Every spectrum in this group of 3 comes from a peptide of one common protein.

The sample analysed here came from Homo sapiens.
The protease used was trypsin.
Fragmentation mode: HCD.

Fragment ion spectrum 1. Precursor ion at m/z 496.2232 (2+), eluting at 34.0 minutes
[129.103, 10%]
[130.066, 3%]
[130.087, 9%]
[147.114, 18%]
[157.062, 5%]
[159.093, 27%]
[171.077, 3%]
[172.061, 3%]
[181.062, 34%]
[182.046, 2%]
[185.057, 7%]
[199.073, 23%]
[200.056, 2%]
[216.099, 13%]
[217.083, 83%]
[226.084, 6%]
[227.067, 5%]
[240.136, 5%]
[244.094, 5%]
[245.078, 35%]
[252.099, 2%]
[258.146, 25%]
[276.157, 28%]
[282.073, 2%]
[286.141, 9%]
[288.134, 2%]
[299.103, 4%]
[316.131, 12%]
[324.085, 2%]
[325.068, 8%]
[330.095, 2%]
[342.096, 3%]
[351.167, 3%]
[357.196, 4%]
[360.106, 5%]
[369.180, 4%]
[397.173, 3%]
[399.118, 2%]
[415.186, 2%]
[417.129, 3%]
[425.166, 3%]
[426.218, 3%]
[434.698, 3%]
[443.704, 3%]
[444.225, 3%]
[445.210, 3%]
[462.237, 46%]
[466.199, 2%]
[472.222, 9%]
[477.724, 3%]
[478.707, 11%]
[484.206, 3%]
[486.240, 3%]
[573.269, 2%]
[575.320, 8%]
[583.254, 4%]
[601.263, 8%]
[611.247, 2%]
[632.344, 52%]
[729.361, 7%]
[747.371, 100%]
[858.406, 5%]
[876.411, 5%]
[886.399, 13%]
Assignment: N[Deamidated]EDGLWEK (prob. 99%)
Ion assignments: y(6) at 747.371; a(2) at 217.083; y(5) at 632.344; y(3) at 462.237; b(2) at 245.078; y(2) at 276.157; imm(W) at 159.093; y(2)-18 at 258.146; y(1) at 147.114; int. WE at 316.131; y(1)-18 at 129.103; y(1)-17 at 130.087; int. DGL at 286.141; int. DGLW at 472.222; y(4) at 575.320; y(6)-18 at 729.361; b(2)-18 at 227.067; y(7)-18 at 858.406; y(7) at 876.411; b(3) at 360.106; int. GLW at 357.196; b(4) at 417.129; b(3)-18 at 342.096; y(3)-17 at 445.210; y(3)-18 at 444.225; int. GLWE at 486.240; int. WE-28 at 288.134; int. EDGL at 415.186; b(4)-18 at 399.118

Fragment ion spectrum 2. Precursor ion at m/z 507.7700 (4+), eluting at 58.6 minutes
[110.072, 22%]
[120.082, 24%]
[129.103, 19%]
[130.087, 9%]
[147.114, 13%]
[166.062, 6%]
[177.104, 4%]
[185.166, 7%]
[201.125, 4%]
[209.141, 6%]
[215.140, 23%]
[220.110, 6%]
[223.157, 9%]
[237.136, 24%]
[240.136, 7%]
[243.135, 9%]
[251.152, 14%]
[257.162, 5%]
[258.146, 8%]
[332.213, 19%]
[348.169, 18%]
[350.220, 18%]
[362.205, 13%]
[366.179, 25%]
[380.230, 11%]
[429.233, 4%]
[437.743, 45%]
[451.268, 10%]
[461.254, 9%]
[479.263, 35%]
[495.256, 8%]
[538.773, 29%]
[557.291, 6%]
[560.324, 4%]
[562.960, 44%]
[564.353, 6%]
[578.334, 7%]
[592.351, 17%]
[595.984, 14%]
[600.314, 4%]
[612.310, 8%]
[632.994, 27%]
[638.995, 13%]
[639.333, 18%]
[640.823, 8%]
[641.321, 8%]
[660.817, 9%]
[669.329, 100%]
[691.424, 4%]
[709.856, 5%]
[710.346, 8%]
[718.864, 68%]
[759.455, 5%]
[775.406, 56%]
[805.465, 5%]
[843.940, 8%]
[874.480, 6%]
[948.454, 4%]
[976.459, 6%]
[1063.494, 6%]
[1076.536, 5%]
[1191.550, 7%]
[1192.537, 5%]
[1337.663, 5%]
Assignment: LEVHLVGGFSDDRQLSQK (prob. 99%)
Ion assignments: y(12)^2 at 669.329; y(13)^2 at 718.864; y(14)^2 at 775.406; y(7)^2 at 437.743; y(15)^3 at 562.960; b(4) at 479.263; y(9)^2 at 538.773; int. EVH at 366.179; imm(F) at 120.082; int. VH at 237.136; a(2) at 215.140; imm(H) at 110.072; y(1)-18 at 129.103; int. EVH-18 at 348.169; y(17)^3 13C at 639.333; int. VHL at 350.220; b(5) at 592.351; int. HL at 251.152; y(16)^3 at 595.984; y(17)^3 at 638.995; y(3) at 362.205; y(1) at 147.114; y(6)^2 at 380.230; a(4) at 451.268; y(12)-17^2 at 660.817; y(1)-17 at 130.087; int. HL-28 at 223.157; b(2) at 243.135; b(4)-18 at 461.254; y(10)^2 at 612.310; y(8)^2 at 495.256; y(11)^2 13C at 641.321; y(15)^2 at 843.940; y(2)-17 at 258.146; y(13)-17^2 at 710.346; y(11)^2 at 640.823; b(4)^2 at 240.136; int. VH-28 at 209.141; a(5) at 564.353; y(7) at 874.480; y(2)-18 at 257.162; b(8) at 805.465; y(9) at 1076.536; y(13)-18^2 at 709.856; y(6) at 759.455; y(12) at 1337.663; int. LS at 201.125; y(7)-17^2 at 429.233; b(6) at 691.424

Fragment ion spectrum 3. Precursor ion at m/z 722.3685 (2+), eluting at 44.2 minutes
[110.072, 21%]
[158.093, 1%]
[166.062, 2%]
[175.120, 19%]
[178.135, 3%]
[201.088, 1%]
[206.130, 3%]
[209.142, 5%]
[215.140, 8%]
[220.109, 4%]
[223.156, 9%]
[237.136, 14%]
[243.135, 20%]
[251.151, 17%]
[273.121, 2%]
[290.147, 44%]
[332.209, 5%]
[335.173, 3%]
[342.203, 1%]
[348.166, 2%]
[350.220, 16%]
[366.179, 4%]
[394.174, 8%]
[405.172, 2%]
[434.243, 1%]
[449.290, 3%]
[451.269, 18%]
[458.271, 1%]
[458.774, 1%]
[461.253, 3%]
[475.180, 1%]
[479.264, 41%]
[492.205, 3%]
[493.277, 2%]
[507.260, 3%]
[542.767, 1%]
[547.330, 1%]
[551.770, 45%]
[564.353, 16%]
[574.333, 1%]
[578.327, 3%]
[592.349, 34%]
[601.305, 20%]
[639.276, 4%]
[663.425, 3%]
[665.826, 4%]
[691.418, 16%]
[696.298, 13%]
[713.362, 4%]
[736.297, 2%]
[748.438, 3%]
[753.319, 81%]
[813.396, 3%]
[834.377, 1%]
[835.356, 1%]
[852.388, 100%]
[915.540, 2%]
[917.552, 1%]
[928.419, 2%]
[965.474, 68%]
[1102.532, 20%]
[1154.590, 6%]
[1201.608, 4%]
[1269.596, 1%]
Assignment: LEVHLVGGFSDDR (prob. 99%)
Ion assignments: y(8) at 852.388; y(7) at 753.319; y(9) at 965.474; y(10)^2 at 551.770; y(2) at 290.147; b(4) at 479.264; b(5) at 592.349; imm(H) at 110.072; b(2) at 243.135; y(11)^2 at 601.305; y(10) at 1102.532; y(1) at 175.120; a(4) at 451.269; int. HL at 251.151; a(5) at 564.353; b(6) at 691.418; int. VHL at 350.220; int. VH at 237.136; y(6) at 696.298; int. HL-28 at 223.156; a(2) at 215.140; b(11) at 1154.590; int. VH-28 at 209.142; y(12)^2 at 665.826; y(11) at 1201.608; int. EVH at 366.179; precursor-18^2 at 713.362; y(5) at 639.276; b(7) at 748.438; b(4)-18 at 461.253; y(4) at 492.205; int. VHLV at 449.290; a(6) at 663.425; y(7)-17 at 736.297; y(3) at 405.172; int. EVH-18 at 348.166; y(2)-17 at 273.121; y(1)-17 at 158.093; b(3) at 342.203; b(5)-18 at 574.333; y(4)-17 at 475.180; y(8)-17 at 835.356; y(10)-18^2 at 542.767; y(8)-18 at 834.377

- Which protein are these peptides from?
  Protein N-terminal asparagine amidohydrolase (NTAN1, Q96AB6).

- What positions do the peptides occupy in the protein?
  LEVHLVGGFSDDR (121-133), LEVHLVGGFSDDRQLSQK (121-138), NEDGLWEK (297-304).

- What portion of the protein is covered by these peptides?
  26 of 310 amino acid residues (8%).